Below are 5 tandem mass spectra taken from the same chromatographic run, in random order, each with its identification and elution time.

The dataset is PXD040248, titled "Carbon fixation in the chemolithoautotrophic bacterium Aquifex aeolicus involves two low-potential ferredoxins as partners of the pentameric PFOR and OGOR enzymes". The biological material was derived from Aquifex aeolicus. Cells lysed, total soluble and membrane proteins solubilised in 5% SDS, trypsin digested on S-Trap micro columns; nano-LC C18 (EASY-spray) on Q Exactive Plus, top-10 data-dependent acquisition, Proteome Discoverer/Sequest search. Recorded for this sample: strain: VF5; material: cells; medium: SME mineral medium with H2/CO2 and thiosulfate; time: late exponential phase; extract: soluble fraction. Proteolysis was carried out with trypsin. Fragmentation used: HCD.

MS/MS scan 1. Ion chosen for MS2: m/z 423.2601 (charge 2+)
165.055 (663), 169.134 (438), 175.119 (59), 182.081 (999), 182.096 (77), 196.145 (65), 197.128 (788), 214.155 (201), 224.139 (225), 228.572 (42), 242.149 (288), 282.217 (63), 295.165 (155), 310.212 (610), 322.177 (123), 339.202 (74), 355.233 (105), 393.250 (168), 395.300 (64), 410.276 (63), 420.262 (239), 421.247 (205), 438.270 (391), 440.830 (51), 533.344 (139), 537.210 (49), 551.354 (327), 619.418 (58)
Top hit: QLPVILY, probability 0.99
Ion assignments: y1+ at 182.081; int. PV at 197.128; int. LPV at 310.212; int. PV-CO at 169.134; b4+ at 438.270; b5+ at 551.354; b2+ at 242.149; b4-H2O+ at 420.262; b2-H2O+ at 224.139; b4-NH3+ at 421.247; a2+ at 214.155; y2+ at 295.165; b5-H2O+ at 533.344; b3-NH3+ at 322.177; b3+ at 339.202; a4+ at 410.276
RT (min): 130.5

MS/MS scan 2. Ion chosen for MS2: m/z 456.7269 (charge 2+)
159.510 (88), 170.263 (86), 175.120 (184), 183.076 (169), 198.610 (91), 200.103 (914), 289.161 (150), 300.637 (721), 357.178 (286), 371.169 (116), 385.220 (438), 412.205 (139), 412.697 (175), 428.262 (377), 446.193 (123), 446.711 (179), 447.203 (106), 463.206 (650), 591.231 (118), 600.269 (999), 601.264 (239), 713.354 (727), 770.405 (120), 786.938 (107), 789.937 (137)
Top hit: AQIHC(pam)GGR, probability 0.90
Ion assignments: y5+ at 600.269; b2+ at 200.103; y6+ at 713.354; y5++ at 300.637; y4+ at 463.206; y6++ at 357.178; y1+ at 175.120; y7-NH3++ at 412.697; b2-NH3+ at 183.076; y3+ at 289.161
RT (min): 9.9

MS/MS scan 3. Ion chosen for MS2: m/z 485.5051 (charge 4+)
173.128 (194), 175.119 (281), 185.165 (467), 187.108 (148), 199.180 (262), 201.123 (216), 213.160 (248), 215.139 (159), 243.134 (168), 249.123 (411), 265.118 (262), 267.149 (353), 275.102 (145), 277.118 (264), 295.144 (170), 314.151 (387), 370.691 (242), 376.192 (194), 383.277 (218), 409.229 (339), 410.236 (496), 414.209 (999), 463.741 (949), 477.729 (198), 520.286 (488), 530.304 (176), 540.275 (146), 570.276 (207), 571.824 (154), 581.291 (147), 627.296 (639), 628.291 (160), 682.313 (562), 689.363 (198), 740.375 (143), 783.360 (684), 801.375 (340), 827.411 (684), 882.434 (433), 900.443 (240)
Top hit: EAVREDTVLVSIGH(cam)SNR, probability 0.90
Ion assignments: y7++ at 414.209; y8++ at 463.741; b7-H2O+ at 783.360; y7+ at 827.411; y5+ at 627.296; b6-H2O+ at 682.313; y9++ at 520.286; int. VL-CO at 185.165; b8-H2O+ at 882.434; y5++ at 314.151; b7+ at 801.375; y1+ at 175.119; int. VL at 213.160; y6++ at 370.691; b8+ at 900.443; int. TV at 201.123; y4+ at 570.276; int. TV-CO at 173.128; y3+ at 376.192; int. VS at 187.108; y6+ at 740.375
RT (min): 67.9

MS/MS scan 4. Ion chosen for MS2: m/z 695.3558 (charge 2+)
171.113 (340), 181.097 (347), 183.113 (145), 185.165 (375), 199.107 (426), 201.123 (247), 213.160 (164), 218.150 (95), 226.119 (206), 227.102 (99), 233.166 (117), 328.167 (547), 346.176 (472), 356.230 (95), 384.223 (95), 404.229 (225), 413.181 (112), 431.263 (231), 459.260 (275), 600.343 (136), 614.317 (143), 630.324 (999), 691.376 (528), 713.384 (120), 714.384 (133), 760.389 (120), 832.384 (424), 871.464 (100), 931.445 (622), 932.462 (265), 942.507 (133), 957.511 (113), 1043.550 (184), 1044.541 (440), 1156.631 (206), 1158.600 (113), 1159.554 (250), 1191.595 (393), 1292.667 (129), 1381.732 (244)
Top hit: PTFIVSDPEWAK, probability 0.99
Ion assignments: y5+ at 630.324; y8+ at 931.445; b3-H2O+ at 328.167; b3+ at 346.176; y9+ at 1044.541; b2+ at 199.107; y7+ at 832.384; y10+ at 1191.595; int. IV-CO at 185.165; b2-H2O+ at 181.097; a2+ at 171.113; b4+ at 459.260; y2-NH3+ at 201.123; a4+ at 431.263; y3+ at 404.229; int. IV at 213.160; b7+ at 760.389; int. PEW at 413.181; int. PE at 227.102; y2+ at 218.150
RT (min): 114.4

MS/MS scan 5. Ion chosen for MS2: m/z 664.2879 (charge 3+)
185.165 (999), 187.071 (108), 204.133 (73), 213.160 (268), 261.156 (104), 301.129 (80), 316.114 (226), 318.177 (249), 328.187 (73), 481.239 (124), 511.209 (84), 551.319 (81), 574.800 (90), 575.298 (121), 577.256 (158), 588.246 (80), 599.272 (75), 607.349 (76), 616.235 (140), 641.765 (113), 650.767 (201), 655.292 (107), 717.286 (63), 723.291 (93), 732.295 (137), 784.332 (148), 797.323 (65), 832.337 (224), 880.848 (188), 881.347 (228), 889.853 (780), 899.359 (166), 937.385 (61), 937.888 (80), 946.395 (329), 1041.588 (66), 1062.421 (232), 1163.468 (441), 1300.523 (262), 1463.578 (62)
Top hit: VLDAEYHTYDEC(pam)YGGGK, probability 0.90
Ion assignments: a2+ at 185.165; y15++ at 889.853; y10+ at 1163.468; y16++ at 946.395; b2+ at 213.160; y11+ at 1300.523; y4+ at 318.177; y9+ at 1062.421; y8-H2O+ at 881.347; int. DAE at 316.114; y14++ at 832.337; y11++ at 650.767; y15-H2O++ at 880.848; y8+ at 899.359; y7+ at 784.332; y12++ at 732.295; y5+ at 481.239; y11-H2O++ at 641.765; int. DA at 187.071; y6+ at 655.292; y3+ at 261.156; y12-H2O++ at 723.291; int. YH at 301.129; y16-NH3++ at 937.888; b3+ at 328.187; y2+ at 204.133; y12+ at 1463.578; y16-H2O++ at 937.385
RT (min): 78.7